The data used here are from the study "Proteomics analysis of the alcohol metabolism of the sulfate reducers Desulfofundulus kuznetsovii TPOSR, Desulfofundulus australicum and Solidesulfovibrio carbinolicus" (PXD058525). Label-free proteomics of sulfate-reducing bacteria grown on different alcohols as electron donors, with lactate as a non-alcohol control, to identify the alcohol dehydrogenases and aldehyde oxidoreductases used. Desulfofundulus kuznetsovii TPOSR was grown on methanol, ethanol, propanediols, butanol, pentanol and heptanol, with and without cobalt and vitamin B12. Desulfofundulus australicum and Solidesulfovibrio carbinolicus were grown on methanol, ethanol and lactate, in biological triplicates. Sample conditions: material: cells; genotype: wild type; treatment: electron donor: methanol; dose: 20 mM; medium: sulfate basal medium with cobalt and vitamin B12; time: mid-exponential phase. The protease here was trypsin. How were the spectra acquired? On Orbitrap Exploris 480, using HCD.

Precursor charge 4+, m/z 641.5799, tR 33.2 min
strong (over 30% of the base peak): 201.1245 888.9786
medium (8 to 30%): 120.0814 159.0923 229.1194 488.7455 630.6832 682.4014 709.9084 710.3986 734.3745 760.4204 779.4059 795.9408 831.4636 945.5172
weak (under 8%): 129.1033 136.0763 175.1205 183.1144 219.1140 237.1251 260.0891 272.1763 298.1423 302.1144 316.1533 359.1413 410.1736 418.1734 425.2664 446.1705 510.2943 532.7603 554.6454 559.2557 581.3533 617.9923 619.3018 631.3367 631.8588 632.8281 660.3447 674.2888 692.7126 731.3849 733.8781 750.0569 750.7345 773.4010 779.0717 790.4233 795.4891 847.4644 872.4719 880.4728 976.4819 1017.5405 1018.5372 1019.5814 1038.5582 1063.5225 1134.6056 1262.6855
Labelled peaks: {"175.12": "y(1)", "425.27": "y(3)", "581.35": "y(5)", "682.40": "y(6)", "795.49": "y(7)", "1019.58": "y(9)", "510.29": "y(9)(2+)", "1134.61": "y(10)", "1262.69": "y(11)", "631.86": "y(11)(2+)", "709.91": "y(13)(2+)", "760.42": "y(14)(2+)", "795.94": "y(15)(2+)", "831.46": "y(16)(2+)", "554.65": "y(16)(3+)", "888.98": "y(17)(2+)", "945.52": "y(18)(2+)", "630.68": "y(18)(3+)", "1038.56": "y(19)(2+)", "692.71": "y(19)(3+)", "750.06": "y(21)(3+)", "779.07": "y(22)(3+)", "229.12": "b(2)", "316.15": "b(3)", "674.29": "b(6)", "880.47": "y(17)-NH3(2+)", "298.14": "b(3)-H2O", "201.12": "a(2)", "260.09": "internal SGD", "302.11": "internal DW", "446.17": "internal SGDW", "159.09": "immonium W"}
Proposed peptide: DLSGDWLDAATGVKDSHITGVHLR
Confidence: very high
Modifications: none; Formula: C111H175N33O37; Calculated monoisotopic mass: 2562.2827 Da; Precursor mass error: +3.1 ppm; Share of listed intensity explained: 69%; Bond coverage: 17 of 23; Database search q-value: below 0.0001; Protein match: Glyoxalase (C3Y92_05065, A0A4P6HIK6); Measured neutral mass: 2562.290 Da; Order taken from the database: D1-L2, G4-D5, G12-V13, S16-H17, G20-V21, H22-L23